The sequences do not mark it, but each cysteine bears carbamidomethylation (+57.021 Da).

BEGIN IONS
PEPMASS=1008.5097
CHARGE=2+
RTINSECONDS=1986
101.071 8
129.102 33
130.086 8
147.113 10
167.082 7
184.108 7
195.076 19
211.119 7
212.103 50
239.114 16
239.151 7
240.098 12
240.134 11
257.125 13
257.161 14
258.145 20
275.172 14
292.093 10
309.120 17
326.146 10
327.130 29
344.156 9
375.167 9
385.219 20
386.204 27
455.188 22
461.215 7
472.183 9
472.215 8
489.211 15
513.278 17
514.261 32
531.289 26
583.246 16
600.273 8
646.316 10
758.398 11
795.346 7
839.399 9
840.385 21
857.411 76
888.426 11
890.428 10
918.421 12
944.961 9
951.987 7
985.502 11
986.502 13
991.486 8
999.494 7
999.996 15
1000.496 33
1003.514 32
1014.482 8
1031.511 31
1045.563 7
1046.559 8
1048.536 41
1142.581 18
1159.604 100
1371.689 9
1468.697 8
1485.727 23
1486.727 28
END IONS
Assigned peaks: y1 (147.113), y2 (275.172), y4 (531.289), y5 (646.316), y7 (857.411), y8 (985.502), b2 (212.103), b3 (326.146), b4 (489.211), b6 (758.398), b7 (918.421), b8 (1031.511), b9 (1159.604), b12 (1485.727), y1-18 (129.102), y1-17 (130.086), y2-18 (257.161), y2-17 (258.145), y3-18 (385.219), y3-17 (386.204), y4-18 (513.278), y4-17 (514.261), y7-18 (839.399), y7-17 (840.385), b2-17 (195.076), b3-17 (309.120), b4-17 (472.183), b8-17 (1014.482), b9-17 (1142.581), b12-17 (1468.697), a2 (184.108), a4 (461.215), a7 (890.428), a8 (1003.514), prec-18^2+ (999.494), prec-17^2+ (999.996), QQ internal (257.125), PND internal (327.130), PNY internal (375.167), PNDQ internal (455.188), PNDQQ internal (583.246), Imm-Q (101.071), y8 M+1 (986.502), prec-17^2+ M+1 (1000.496), b12 M+1 (1486.727)
Potential peptides:
#1 NPNYIRCIKPNDQQQK (firm)
Chemical formula: C85H138N28O27S | Calculated mass: 2015.0007 Da | Share of listed intensity explained: 82% | Backbone bonds with an ion: 11 of 15 | Neutral mass: 2015.005 Da | Order not shown by the fragments: N1-P2, I5-R6, P10-N11

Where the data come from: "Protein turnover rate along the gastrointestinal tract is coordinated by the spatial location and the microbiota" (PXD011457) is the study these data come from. Sample from Mus musculus. Sample conditions: fraction: SAX fraction pH 11. Cleavage enzyme: trypsin. Fragmentation | HCD.